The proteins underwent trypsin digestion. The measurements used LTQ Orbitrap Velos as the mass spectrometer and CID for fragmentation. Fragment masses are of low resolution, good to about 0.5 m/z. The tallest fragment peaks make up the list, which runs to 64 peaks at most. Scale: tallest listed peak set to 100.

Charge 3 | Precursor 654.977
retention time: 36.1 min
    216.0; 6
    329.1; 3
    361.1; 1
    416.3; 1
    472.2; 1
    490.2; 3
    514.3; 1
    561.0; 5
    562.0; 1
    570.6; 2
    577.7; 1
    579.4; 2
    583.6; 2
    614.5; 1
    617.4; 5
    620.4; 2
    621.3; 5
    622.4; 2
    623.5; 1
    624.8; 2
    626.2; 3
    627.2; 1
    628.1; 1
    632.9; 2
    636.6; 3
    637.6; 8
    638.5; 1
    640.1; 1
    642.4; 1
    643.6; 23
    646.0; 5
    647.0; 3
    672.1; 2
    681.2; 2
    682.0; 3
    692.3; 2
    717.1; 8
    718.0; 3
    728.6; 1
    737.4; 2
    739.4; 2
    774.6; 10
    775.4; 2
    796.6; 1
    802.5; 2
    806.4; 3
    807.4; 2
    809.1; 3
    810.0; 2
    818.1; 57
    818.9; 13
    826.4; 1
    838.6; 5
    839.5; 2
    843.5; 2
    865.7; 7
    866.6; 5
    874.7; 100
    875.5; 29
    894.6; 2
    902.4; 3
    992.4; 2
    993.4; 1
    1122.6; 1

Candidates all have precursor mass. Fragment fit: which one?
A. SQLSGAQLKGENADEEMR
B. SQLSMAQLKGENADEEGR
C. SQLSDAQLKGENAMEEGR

The peptide is SQLSDAQLKGENAMEEGR (C). Number of matched b and y ions: 11 for A, 11 for B and 24 for C.

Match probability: 0.99
Peak assignments:
y16++	874.7
y15++	818.1
y14++	774.6
y13++	717.1
b2	216.0
y5	621.3
y11++	617.4
y10++	561.0
y17+++	626.2
b12++	636.6
b3	329.1
y4	490.2
y7	806.4
y6	692.3
y9	992.4
b11++	579.4
y5 isotope	622.4
y12++	681.2
y7 isotope	807.4
y9 isotope	993.4